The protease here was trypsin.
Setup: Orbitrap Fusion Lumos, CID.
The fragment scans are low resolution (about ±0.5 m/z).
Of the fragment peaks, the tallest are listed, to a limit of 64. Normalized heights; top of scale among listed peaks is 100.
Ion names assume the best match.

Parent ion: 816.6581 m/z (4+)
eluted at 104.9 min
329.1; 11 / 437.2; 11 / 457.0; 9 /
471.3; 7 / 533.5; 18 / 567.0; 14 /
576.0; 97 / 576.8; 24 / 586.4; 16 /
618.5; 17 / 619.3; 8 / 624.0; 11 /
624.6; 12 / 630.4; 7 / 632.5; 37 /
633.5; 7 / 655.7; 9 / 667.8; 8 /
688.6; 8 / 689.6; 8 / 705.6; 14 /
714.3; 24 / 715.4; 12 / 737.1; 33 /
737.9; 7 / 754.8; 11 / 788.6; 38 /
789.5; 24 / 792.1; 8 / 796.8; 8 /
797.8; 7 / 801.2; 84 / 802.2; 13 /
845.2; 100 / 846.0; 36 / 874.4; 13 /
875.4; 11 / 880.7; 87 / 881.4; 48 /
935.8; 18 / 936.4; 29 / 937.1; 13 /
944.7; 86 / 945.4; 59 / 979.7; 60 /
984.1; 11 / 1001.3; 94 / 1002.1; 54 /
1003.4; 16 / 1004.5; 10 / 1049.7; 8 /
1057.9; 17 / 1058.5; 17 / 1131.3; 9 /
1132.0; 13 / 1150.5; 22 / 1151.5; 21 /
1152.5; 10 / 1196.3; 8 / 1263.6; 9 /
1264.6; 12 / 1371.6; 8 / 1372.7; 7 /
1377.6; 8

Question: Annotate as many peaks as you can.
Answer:
ion	m/z
y3	329.1
b2	471.3
y7++	533.5
b7++	576.0
b3	586.4
y14+++	630.4
b8++	632.5
y9++	655.7
y15+++	667.8
y16+++	705.6
b4	714.3
b4 isotope	715.4
y10++	737.1
b11++	788.6
y11++	801.2
y12++	845.2
b5	874.4
y13++	880.7
y14++	944.7
y15++	1001.3
b6	1003.4
b6 isotope	1004.5
y16++	1057.9
y17++	1131.3
b7	1150.5
b8	1263.6

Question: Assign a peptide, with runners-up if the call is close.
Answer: {"(+229.16)-QLDQC(+57.02)EM(+15.99)ILQASEYEDLEHK(+229.16)PGR": 0.99}

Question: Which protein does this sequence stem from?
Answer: 5'-deoxynucleotidase HDDC2 (HDDC2, Q7Z4H3), residues 141 to 163.

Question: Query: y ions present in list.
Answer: y3, y7, y9, y10, y11, y12, y13, y14, y15, y16 and y17.

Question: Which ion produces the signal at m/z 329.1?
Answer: That's y3 at m/z 329.1, in other words the last 3 residues (PGR), charge 1+.